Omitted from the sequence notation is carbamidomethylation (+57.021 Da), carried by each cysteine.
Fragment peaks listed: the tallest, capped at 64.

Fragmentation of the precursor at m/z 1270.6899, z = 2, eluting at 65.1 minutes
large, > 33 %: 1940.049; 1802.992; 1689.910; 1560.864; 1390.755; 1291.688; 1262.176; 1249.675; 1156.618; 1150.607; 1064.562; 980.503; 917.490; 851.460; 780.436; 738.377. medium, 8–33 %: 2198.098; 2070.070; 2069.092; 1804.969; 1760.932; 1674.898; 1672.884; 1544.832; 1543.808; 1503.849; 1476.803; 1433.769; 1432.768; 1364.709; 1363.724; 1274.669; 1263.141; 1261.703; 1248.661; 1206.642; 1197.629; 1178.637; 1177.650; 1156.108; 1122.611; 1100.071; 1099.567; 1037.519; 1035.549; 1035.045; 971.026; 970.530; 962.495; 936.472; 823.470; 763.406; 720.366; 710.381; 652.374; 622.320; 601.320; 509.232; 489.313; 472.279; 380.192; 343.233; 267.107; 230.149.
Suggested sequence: TKLEEHLEGIVNIFHQYSVRK [99%]
Mods: none; Matched intensity: 86%; From protein: Protein S100-A12 (S100A12, P80511); Protein positions: 2-22
Peaks accounted for: 1689.91 = y14, 1560.86 = y13, 738.38 = b6, 1390.76 = y11, 851.46 = b7, 1802.99 = y15, 1262.18 = p-NH3(2+), 1064.56 = y8, 1291.69 = y10, 917.49 = y7, 980.50 = b8, 1150.61 = b10, 1940.05 = y16, 780.44 = y6, 1249.68 = b11, 1156.62 = y19(2+) 13C, 710.38 = a6, 971.03 = y16(2+) 13C, 652.37 = y5, 823.47 = a7, 1037.52 = b9, 1035.55 = y17(2+) 13C, 509.23 = internal-LEEH, 1476.80 = b13, 489.31 = y4, 601.32 = b5, 1503.85 = y12, 1177.65 = y9, 970.53 = y16(2+), 230.15 = b2, 1122.61 = a10, 1100.07 = y18(2+) 13C, 1672.88 = y14-NH3, 2069.09 = y17, 1156.11 = y19(2+), 472.28 = b4, 720.37 = b6-H2O, 962.50 = b8-H2O, 343.23 = b3, 1363.72 = b12, 1760.93 = b15, 380.19 = internal-EHL, 1035.05 = y17(2+), 1274.67 = y10-NH3, 1197.63 = b20(2+), 763.41 = y6-NH3, 267.11 = internal-EH, 1099.57 = y18(2+)

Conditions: Species: Homo sapiens. Conditions of this sample: clinical group: rheumatoid arthritis; material: CD14+ monocytes; method: LC-MS/MS Q Exactive. Protein digestion was performed with trypsin. The technique used to fragment the peptides was HCD.